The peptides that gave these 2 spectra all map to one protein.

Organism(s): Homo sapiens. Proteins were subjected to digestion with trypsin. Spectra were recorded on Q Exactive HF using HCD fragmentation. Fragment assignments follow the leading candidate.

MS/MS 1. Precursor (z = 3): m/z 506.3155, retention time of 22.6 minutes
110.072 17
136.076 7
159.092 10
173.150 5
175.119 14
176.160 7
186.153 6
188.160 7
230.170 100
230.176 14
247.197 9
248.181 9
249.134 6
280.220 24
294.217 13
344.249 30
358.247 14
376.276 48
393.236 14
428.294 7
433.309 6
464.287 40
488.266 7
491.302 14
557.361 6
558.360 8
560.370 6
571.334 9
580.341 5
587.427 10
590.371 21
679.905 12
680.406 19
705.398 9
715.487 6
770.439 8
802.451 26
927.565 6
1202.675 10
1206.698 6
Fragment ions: tag ion = 230.17 | y(1) = 376.28 | b(4) 2+ = 464.29 | y(5) = 802.45 | y(3) = 590.37 | y(2) = 491.30 | b(2) 2+ = 358.25 | b(1) 2+ = 294.22 | b(1) = 587.43 | y(4) = 705.40 | b(6) 2+ = 571.33 | b(4) = 927.57 | b(2) = 715.49
Putative peptide: [TMT6plex]-K[TMT6plex]QPDVDK[TMT6plex]
Probability: 0.99

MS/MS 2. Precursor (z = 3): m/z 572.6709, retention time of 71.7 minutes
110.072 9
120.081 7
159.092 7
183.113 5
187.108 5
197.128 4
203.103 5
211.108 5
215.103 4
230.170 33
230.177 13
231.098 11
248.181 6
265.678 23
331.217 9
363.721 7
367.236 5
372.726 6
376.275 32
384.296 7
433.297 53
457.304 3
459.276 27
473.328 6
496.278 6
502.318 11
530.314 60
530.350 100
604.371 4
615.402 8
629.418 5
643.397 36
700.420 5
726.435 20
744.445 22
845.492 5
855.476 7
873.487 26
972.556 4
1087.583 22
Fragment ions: y(3) = 530.35 | b(3) = 530.31 | y(2) = 433.30 | b(4) = 643.40 | tag ion = 230.17 | y(1) = 376.28 | b(2) = 459.28 | b(6) = 873.49 | y(3) 2+ = 265.68 | b(8) = 1087.58 | b(5) = 744.45 | b(5)-H2O = 726.44 | internal TE = 231.10 | a(3) = 502.32 | b(1) = 331.22 | a(4) = 615.40 | b(6)-H2O = 855.48 | y(5)-H2O 2+ = 363.72 | y(5) 2+ = 372.73 | a(6) = 845.49 | internal TE-CO = 203.10 | internal VD-CO = 187.11 | y(4) = 629.42 | internal VD = 215.10 | b(7) = 972.56 | internal VP = 197.13
Putative peptide: [TMT6plex]-TQALTEVDVPGK[TMT6plex]
Probability: 0.99

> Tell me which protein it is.
Dystonin (DST, Q03001).